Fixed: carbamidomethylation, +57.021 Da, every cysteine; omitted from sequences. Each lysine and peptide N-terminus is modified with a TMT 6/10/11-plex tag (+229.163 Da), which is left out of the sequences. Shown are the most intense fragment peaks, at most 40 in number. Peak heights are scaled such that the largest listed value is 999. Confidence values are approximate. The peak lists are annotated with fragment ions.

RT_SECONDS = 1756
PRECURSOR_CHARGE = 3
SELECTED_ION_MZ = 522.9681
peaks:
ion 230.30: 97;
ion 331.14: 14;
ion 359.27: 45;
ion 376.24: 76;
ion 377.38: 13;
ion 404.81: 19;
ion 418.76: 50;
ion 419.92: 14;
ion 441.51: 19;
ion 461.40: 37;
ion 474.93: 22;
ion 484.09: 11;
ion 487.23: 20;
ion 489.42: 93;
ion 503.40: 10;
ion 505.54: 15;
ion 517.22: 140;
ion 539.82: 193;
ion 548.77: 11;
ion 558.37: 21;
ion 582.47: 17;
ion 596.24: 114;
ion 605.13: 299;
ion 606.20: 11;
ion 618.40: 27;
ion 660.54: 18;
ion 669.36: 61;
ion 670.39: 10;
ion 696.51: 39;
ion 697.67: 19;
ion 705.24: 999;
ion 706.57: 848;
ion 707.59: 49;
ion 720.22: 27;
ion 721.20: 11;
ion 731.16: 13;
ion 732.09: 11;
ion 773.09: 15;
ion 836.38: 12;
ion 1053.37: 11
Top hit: unassigned
Measured neutral mass: 1565.882 Da

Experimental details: The study covers Homo sapiens and Mus musculus. Sorted reticulocytes lysed in urea, reduced/alkylated, chloroform-methanol precipitated, Trypsin/LysC digested, TMT labeled, pooled, basic pH reversed-phase fractionated (12 fractions), nanoLC on Accucore C18, Orbitrap Lumos/Ascend with FAIMS in SPS-MS3 mode. Recorded for this sample: material: sorted blood reticulocytes; method: TMT multiplexed, SPS-MS3 with FAIMS; fraction: BPRP fraction 11. The peptides come from proteins digested with trypsin. For these spectra the fragmentation method was CID. Fragment masses are of low resolution, good to about 0.5 m/z.